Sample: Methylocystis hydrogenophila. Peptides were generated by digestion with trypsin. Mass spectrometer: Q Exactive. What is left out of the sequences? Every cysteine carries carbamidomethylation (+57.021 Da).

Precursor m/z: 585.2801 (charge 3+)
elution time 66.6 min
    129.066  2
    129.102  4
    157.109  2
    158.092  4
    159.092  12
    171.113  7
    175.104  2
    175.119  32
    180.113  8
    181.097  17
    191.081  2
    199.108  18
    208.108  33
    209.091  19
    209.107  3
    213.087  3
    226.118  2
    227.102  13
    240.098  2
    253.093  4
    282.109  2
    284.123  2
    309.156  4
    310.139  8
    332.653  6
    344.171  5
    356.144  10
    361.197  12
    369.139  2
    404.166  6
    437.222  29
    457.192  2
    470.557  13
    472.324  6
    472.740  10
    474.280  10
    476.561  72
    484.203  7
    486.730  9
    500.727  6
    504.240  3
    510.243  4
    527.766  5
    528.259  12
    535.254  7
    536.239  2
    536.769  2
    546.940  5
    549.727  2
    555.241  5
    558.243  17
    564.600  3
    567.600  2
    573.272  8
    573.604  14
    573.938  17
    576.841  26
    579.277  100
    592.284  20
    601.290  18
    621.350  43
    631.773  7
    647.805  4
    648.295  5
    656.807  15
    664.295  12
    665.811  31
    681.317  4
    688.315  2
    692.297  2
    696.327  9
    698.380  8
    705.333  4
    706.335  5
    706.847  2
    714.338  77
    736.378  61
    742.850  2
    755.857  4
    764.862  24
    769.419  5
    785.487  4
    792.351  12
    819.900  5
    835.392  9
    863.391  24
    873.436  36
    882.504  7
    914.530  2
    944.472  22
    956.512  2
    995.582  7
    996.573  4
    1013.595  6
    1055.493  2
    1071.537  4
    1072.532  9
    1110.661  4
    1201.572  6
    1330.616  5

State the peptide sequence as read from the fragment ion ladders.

With m/z 585.2801 and charge 3+, the precursor has a neutral mass of 1752.818 Da.

Start at 19.018 (water plus a proton) and follow the y series from the C-terminus:
y1 175.119: +156.101 = R
y2 361.197: +186.078 = W
y3 474.280: +113.083 = L/I
y4 621.350: +147.070 = F
y5 736.378: +115.028 = D
y6 873.436: +137.058 = H
y7 944.472: +71.036 = A
y8 1072.532: +128.060 = Q
y9 1201.572: +129.040 = E
y10 1330.616: +129.044 = E
What is left from the last y ion to MH+: 423.21 = a stretch of undetermined residues

Reading, N- to C-terminus: [423.21 Da]EEQAHDFLWR (unresolved stretches are given as masses). Any L could be I.

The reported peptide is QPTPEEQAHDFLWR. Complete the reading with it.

QPTP weighs 423.212, for the gap of 423.21.
The whole peptide comes to 1752.822 Da, against 1752.818 measured.

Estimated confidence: firm
Marked peaks: 175.119 [y1] | 361.197 [y2] | 474.280 [y3] | 621.350 [y4] | 736.378 [y5] | 873.436 [y6] | 437.222 [y6^2] | 944.472 [y7] | 472.740 [y7^2] | 1072.532 [y8] | 536.769 [y8^2] | 1201.572 [y9] | 601.290 [y9^2] | 1330.616 [y10] | 665.811 [y10^2] | 714.338 [y11^2] | 476.561 [y11^3] | 764.862 [y12^2] | 510.243 [y12^3] | 226.118 [b2] | 157.109 [y1-H2O] | 158.092 [y1-NH3] | 344.171 [y2-NH3] | 527.766 [y8-H2O^2] | 528.259 [y8-NH3^2] | 592.284 [y9-H2O^2] | 656.807 [y10-H2O^2] | 705.333 [y11-H2O^2] | 755.857 [y12-H2O^2] | 208.108 [b2-H2O] | 209.091 [b2-NH3] | 309.156 [b3-H2O] | 310.139 [b3-NH3] | 535.254 [b5-H2O] | 536.239 [b5-NH3] | 664.295 [b6-H2O] | 792.351 [b7-H2O] | 863.391 [b8-H2O] | 500.727 [b9-H2O^2] | 558.243 [b10-H2O^2] | 631.773 [b11-H2O^2] | 688.315 [b12-H2O^2] | 579.277 [precursor-H2O^3] | 171.113 [int. PT-CO] | 181.097 [int. PT-H2O] | 199.108 [int. PT] | 227.102 [int. PE] | 253.093 [int. HD] | 356.144 [int. PEE] | 457.192 [int. TPEE] | 484.203 [int. PEEQ] | 555.241 [int. PEEQA] | 692.297 [int. PEEQAH] | 159.092 [imm. W]